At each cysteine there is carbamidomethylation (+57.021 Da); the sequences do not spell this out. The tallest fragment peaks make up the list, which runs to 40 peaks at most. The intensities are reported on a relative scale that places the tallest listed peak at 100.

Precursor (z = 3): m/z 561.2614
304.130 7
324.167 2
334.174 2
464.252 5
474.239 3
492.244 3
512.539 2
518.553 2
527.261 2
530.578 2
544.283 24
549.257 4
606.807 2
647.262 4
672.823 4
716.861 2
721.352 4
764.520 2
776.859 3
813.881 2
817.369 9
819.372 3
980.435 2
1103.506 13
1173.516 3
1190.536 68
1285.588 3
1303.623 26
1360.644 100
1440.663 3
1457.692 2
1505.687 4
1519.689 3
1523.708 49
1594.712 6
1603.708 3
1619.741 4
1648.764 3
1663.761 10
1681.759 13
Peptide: GTYGLSCQRDPNTGR
Probability correct: 0.90
Mods: only the fixed ones
Matched intensity: 75%
Backbone bonds with an ion: 6 of 14
Species: Homo sapiens
Neutral mass: 1680.762 Da
Explained peaks:
304.130 7 b3-H2O
324.167 2 n/a
334.174 2 n/a
464.252 5 a5
474.239 3 b5-H2O
492.244 3 b5
512.539 2 n/a
518.553 2 n/a
527.261 2 y5-NH3
530.578 2 n/a
544.283 24 y5
549.257 4 n/a
606.807 2 n/a
647.262 4 n/a
672.823 4 n/a
716.861 2 n/a
721.352 4 n/a
764.520 2 n/a
776.859 3 n/a
813.881 2 n/a
817.369 9 n/a
819.372 3 n/a
980.435 2 n/a
1103.506 13 y9
1173.516 3 y10-NH3
1190.536 68 y10
1285.588 3 n/a
1303.623 26 y11
1360.644 100 y12
1440.663 3 n/a
1457.692 2 n/a
1505.687 4 y13-H2O
1519.689 3 n/a
1523.708 49 y13
1594.712 6 n/a
1603.708 3 n/a
1619.741 4 n/a
1648.764 3 n/a
1663.761 10 n/a
1681.759 13 n/a

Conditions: Origin (species): Homo sapiens. The peptides result from digestion with trypsin. MS instrument: timsTOF Pro. Fragments with a clear isotope pattern were recalculated as singly charged ions.